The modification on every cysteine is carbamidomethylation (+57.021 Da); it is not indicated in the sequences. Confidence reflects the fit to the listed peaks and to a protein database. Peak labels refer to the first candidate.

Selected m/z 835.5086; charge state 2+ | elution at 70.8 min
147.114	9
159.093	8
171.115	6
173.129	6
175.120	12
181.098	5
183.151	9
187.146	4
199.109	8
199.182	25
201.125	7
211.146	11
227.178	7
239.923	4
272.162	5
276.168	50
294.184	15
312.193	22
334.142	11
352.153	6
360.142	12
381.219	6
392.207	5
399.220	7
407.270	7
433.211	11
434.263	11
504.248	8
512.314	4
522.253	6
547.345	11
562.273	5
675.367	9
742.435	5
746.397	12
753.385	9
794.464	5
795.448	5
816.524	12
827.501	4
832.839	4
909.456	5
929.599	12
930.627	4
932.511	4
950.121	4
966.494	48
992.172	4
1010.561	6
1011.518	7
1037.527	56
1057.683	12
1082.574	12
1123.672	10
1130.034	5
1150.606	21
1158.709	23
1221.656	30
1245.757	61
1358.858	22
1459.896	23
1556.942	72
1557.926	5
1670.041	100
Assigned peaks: 147.114: y1, 183.151: a2, 211.146: b2, 294.184: b3-18, 312.193: b3, 407.270: b4-18, 434.263: y4, 512.314: b5, 547.345: y5, 816.524: y7, 929.599: y8, 1057.683: y9, 1123.672: b10, 1158.709: y10, 1245.757: y11, 1358.858: y12, 1459.896: y13, 1556.942: y14
Ranked matches:
1. IPTISTQLK(fo)ILSTVK, strong
Formula: C76H136N18O23 | Matched intensity: 37% | Cleavages seen: 11 of 14 | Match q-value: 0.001 | Species: Homo sapiens | Precursor neutral mass: 1669.003 Da | Order not fixed by the main ion series: K9-I10, S12-V14

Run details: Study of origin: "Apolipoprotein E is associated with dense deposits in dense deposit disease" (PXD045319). The origin of the sample is Homo sapiens. Sample conditions: material: laser-microdissected glomeruli (FFPE kidney biopsy); clinical group: C3 glomerulonephritis. Digestion: trypsin.